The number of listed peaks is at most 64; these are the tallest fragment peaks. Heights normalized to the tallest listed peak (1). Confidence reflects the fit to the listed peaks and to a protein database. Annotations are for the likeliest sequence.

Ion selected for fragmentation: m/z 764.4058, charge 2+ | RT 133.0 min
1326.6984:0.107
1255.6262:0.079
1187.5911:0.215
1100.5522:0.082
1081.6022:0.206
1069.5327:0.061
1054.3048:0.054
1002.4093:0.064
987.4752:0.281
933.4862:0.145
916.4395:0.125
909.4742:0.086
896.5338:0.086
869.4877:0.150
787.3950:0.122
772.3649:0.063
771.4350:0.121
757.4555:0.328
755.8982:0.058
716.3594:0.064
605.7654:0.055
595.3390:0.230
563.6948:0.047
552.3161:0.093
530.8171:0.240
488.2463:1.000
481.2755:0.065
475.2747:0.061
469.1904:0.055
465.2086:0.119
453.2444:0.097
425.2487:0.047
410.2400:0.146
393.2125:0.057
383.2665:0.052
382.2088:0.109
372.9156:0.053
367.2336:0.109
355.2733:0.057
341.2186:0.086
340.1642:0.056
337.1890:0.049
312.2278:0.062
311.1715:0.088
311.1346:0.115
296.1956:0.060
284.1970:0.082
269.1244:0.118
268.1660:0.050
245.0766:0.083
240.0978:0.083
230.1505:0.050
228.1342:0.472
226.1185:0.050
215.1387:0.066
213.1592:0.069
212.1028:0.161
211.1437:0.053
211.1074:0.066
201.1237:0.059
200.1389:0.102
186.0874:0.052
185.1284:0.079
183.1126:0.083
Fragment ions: y4 at 488.2463; y6 +ID at 716.3594; y7 +A at 787.3950; y8 +E at 916.4395; y9 +A at 987.4752; y10 +I at 1100.5522; y11 +S at 1187.5911; b2 +LN at 228.1342; b3 +I at 341.2186; b2-NH3 at 211.1074; b4-H2O at 410.2400; a2 at 200.1389; prec-NH3^2 at 755.8982; int IS-H2O at 183.1126; int IA at 185.1284; int IS at 201.1237
Top hit: LNISIAEAIDPSER (confidence 99%)
PTMs: none
Precursor mass error: +2.0 ppm
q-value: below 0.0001
From protein: Regulator of microtubule dynamics protein 1 (CT1189, Q8KD65)

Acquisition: Species of origin: Chlorobaculum tepidum TLS. Proteolytic enzyme: trypsin. The experiment used HCD for fragmentation.